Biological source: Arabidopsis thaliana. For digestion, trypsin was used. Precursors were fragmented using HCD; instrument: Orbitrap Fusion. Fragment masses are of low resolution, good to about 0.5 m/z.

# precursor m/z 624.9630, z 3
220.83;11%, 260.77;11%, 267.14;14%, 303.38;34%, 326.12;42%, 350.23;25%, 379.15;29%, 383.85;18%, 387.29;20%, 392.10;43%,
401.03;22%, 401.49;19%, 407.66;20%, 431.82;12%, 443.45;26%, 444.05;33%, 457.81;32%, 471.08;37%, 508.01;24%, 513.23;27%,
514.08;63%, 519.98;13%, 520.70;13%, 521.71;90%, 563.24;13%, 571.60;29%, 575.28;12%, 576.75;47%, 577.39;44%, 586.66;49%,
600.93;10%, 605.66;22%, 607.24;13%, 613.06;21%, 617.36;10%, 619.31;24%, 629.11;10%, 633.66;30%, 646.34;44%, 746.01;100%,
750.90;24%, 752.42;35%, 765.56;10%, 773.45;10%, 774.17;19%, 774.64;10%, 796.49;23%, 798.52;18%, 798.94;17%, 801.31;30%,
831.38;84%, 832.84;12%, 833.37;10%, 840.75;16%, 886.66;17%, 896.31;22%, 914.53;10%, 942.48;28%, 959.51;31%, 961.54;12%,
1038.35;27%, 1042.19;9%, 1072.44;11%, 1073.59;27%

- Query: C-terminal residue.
  It is arginine (R).

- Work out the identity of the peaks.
  303.38 = y2 | 575.28 = y5 | 646.34 = y6 | 831.38 = y8 | 959.51 = y9 | 633.66 = y12^2+ | 746.01 = y14^2+ | 796.49 = y15^2+ | 260.77 = b5^2+ | 607.24 = b6 | 801.31 = b8 | 914.53 = b9 | 457.81 = b9^2+ | 521.71 = b10^2+ | 942.48 = y9-NH3 | 619.31 = p-H2O^3+

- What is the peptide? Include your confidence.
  {"GSHTHSGHIQGQAGSQQR": "99%"}

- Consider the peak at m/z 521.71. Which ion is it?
  The peak at m/z 521.71 is assigned to b10^2+, which represents the first 10 residues (GSHTHSGHIQ), charge 2+.

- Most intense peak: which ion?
  m/z: 746.01 | Ion: y14^2+ | Description: the last 14 residues (HSGHIQGQAGSQQR), charge 2+